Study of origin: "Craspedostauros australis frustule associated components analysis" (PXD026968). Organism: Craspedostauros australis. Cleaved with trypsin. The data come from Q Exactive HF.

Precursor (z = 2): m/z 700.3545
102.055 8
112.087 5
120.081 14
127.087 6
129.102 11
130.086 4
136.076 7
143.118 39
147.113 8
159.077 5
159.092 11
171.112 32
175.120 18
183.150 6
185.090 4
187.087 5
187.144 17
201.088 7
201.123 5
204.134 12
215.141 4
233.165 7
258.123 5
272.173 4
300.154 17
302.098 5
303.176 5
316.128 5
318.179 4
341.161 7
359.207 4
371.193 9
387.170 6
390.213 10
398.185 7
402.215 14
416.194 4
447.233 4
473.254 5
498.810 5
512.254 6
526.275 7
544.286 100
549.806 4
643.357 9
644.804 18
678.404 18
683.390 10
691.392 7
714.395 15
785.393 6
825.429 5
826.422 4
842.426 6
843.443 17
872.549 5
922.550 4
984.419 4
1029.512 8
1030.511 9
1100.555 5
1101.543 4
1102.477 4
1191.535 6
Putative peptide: GLEAWEAVPGWGK, probability 99%
Modifications: none | Formula: C66H94N16O18 | Precursor mass error: +0.9 ppm | Share of listed intensity explained: 58% | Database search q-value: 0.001 | Protein match: Chlorophyll a-b binding protein, chloroplastic (CAUS1442_LOCUS7918, A0A7R9WWY3) | Position in protein: 35-47
Ions assigned: 102.055 is Imm-E, 129.102 is y1-H2O, 130.086 is y1-NH3, 143.118 is a2, 147.113 is y1, 159.092 is Imm-W, 171.112 is b2, 201.088 is internal EA, 204.134 is y2, 258.123 is internal AW, 300.154 is b3, 316.128 is internal WE, 341.161 is internal PGW, 371.193 is b4, 390.213 is y3, 398.185 is internal PGWG, 447.233 is y4, 544.286 is y5, 643.357 is y6, 714.395 is y7, 825.429 is y8-H2O, 826.422 is y8-NH3, 843.443 is y8, 1029.512 is y9, 1030.511 is y9 13C, 1100.555 is y10